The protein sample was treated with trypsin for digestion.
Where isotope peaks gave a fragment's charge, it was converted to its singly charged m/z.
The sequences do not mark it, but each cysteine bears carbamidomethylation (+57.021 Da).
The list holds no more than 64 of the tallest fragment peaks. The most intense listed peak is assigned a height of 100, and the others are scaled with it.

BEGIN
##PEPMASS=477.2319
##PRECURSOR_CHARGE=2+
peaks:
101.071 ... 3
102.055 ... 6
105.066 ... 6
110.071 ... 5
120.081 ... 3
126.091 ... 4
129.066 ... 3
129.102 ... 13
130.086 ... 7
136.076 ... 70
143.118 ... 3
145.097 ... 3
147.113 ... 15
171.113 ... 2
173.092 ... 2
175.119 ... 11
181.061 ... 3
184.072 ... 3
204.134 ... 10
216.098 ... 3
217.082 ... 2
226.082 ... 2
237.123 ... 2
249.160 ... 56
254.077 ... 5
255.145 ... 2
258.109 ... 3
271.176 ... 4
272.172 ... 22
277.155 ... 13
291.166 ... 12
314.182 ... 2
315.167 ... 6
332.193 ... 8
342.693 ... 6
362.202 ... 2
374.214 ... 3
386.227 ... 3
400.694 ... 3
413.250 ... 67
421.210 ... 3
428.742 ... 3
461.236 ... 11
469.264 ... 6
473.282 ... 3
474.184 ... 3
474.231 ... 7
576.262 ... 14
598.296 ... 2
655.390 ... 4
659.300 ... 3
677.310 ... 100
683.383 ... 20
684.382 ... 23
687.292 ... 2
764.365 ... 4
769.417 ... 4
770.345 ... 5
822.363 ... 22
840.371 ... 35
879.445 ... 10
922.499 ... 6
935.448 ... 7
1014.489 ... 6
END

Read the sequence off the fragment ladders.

The precursor appears at m/z 477.2319 with charge 2+; its neutral mass is 952.449 Da.

The y series goes from the C-terminus, and its starting value is water plus a proton (19.018):
y1 147.113: +128.095 = K
y2 204.134: +57.021 = G
y3 332.193: +128.059 = Q
y4 461.236: +129.043 = E
y5 576.262: +115.026 = D
y6 677.310: +101.048 = T
y7 840.371: +163.061 = Y
Step from the final y ion to the whole peptide (MH+): 113.09 = L/I

LYTDEQGK, calculated mass 952.450 Da, is the peptide that was matched. Note that the steps do not separate L from I.

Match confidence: 0.99
Ion assignments:
y1 +K	147.11
y2 +G	204.13
y3 +Q	332.19
y4 +E	461.24
y5 +D	576.26
y6 +T	677.31
y7 +Y	840.37
b2 +LY	277.16
y1-H2O	129.10
y1-NH3	130.09
y3-H2O	314.18
y3-NH3	315.17
y6-H2O	659.30
y7-H2O	822.36
a2	249.16
int(TD)	217.08
int(EQ)	258.11
int(TDEQ)	474.18
imm. Q	101.07
imm. E	102.06
imm. Y	136.08